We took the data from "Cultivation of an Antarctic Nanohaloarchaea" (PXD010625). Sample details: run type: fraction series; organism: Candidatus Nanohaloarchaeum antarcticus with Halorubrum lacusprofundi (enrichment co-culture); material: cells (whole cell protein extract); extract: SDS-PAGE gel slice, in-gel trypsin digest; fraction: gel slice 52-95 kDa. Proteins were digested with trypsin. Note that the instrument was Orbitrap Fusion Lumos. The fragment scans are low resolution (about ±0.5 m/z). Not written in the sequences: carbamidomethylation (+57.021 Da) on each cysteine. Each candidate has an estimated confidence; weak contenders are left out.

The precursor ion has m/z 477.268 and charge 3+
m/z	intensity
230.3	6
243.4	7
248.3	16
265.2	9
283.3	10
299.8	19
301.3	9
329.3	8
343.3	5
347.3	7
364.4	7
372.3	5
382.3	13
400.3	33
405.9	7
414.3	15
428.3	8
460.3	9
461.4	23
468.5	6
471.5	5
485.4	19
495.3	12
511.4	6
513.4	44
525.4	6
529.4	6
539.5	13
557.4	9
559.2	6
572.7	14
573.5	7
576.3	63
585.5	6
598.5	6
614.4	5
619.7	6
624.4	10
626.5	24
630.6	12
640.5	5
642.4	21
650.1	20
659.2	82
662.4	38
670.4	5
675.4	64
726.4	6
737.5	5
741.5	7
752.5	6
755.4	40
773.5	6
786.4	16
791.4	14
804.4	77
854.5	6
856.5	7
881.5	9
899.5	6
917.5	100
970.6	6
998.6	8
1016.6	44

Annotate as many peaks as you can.
248.3 -> y2 +TK; 347.3 -> y3 +V; 461.4 -> y4 +N; 576.3 -> y5 +D; 675.4 -> y6 +V; 804.4 -> y7 +E; 917.5 -> y8 +I; 1016.6 -> y9 +V; 572.7 -> y10 2+ +K; 382.3 -> y10 3+; 630.6 -> y11 2+ +D; 659.2 -> y12 2+ +G; 414.3 -> b4; 513.4 -> b5 +V; 626.5 -> b6 +I; 755.4 -> b7 +E; 854.5 -> b8 +V; 485.4 -> b9 2+ +D; 642.4 -> b12 2+ +NVT; 230.3 -> y2-H2O; 786.4 -> y7-H2O; 899.5 -> y8-H2O; 998.6 -> y9-H2O; 650.1 -> y12-H2O 2+; 495.3 -> b5-H2O; 737.5 -> b7-H2O

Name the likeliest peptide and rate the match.
LGDKVIEVDNVTK
Confidence: 0.99

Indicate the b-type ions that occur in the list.
b4, b5, b6, b7, b8, b9 and b12.

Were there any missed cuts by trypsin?
1, after K4.

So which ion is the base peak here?
Ion: y8. m/z: 917.5. Corresponds to the last 8 residues (IEVDNVTK), charge 1+.